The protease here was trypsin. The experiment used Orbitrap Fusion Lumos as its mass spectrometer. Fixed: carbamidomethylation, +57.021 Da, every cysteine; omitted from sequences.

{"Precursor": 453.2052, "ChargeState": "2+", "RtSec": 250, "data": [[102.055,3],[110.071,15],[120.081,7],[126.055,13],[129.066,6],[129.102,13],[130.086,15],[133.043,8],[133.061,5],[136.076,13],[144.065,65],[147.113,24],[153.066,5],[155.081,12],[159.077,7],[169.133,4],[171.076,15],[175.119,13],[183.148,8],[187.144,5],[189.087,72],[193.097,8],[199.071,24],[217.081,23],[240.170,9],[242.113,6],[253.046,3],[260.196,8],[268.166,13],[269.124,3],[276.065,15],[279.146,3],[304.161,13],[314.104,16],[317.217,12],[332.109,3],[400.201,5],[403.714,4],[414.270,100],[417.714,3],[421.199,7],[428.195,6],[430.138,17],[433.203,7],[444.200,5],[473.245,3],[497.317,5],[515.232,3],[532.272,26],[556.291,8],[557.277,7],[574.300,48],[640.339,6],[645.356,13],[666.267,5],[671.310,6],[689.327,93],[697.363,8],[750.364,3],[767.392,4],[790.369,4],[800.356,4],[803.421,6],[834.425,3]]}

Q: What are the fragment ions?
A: y1-H2O at 129.102 | y1-NH3 at 130.086 | imm C(cam) at 133.043 | y1 at 147.113 | int. PG at 155.081 | a2 at 189.087 | b2-H2O at 199.071 | b2 at 217.081 | y2 at 260.196 | int. PGI at 268.166 | int. DC at 276.065 | y3 at 317.217 | b3 at 332.109 | y4 at 414.270 | int. CPGI at 428.195 | int. DCPG at 430.138 | precursor-H2O^2 at 444.200 | y5-NH3 at 557.277 | y5 at 574.300 | y6 at 689.327 | y7 at 790.369

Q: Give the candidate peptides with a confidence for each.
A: DTDCPGIK [firm, 99%]
Looks chimeric with: TGTIVEER (2+, m/z 452.74): b2 at 159.077 | y1 at 175.119 | y2 at 304.161 | y3 at 433.203 | y4 at 532.272 | y5 at 645.356 | y7 at 803.421